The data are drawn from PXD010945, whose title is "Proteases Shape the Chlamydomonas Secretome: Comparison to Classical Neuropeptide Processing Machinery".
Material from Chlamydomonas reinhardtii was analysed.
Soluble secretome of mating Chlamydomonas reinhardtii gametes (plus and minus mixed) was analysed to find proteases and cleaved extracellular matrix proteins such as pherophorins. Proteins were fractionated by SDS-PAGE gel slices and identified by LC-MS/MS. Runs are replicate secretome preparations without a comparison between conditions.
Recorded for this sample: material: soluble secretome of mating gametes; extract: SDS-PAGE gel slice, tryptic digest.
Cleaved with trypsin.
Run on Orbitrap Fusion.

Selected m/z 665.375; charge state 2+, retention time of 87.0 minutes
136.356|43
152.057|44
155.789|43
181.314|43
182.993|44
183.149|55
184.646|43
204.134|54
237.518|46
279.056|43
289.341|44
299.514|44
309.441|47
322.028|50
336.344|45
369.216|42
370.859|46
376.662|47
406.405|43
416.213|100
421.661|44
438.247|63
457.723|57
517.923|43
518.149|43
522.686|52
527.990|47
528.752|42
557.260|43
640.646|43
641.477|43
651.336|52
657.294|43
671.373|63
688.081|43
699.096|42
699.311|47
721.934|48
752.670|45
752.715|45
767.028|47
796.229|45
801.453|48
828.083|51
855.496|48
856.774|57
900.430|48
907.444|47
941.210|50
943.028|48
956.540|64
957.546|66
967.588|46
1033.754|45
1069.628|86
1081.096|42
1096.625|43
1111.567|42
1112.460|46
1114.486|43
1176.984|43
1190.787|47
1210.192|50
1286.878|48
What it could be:
1. YPITAIALAPDGK, 90%
Modified residues: none | Calculated monoisotopic mass: 1328.7340 Da | Intensity explained: 15% | Bonds covered: 6 of 12 | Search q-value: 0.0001 | Source protein: Small-subunit processome Utp12 domain-containing protein (CHLRE_12g538500v5, A0A2K3D5C1) | Position in protein: 161-173 | Organism: Chlamydomonas reinhardtii | Precursor neutral mass: 1328.735 Da
What each peak is: 416.213: y4; 1069.628: y11; 957.546: y10 isotope; 956.540: y10; 671.373: y7; 204.134: y2; 855.496: y9